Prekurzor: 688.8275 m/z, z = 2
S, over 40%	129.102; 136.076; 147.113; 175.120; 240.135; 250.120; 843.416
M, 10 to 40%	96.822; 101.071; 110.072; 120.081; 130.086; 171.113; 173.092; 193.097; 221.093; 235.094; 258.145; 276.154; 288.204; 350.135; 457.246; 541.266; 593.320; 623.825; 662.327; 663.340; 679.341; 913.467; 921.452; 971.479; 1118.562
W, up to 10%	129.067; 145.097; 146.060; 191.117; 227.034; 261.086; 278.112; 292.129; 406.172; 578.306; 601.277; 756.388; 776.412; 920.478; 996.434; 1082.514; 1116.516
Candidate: NYQQSYAFVEK [99%]
Chemical formula: C63H89N15O20; Mass error: -0.3 ppm; Intensity explained: 48%; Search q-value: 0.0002; Source protein: Cation efflux system protein CusC (cusC, Q8XBY3); Protein positions: 192-202; Neutral mass: 1375.640 Da; Order taken from the database: N1-Y2, A7-V9
Ions assigned: {"147.113": "y1", "276.154": "y2", "593.320": "y5", "756.388": "y6", "843.416": "y7", "971.479": "y8", "278.112": "b2", "406.172": "b3", "129.102": "y1-18", "130.086": "y1-17", "258.145": "y2-18", "1082.514": "y9-17", "541.266": "y9-18(2+)", "261.086": "b2-17", "250.120": "a2", "101.071": "Imm-Q", "120.081": "Imm-F", "136.076": "Imm-Y"}

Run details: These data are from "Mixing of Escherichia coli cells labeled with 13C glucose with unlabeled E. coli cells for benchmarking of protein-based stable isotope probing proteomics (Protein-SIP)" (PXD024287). The sample analysed here came from Escherichia coli. Digestion enzyme: trypsin. Instrument: Q Exactive Plus; fragmentation: HCD.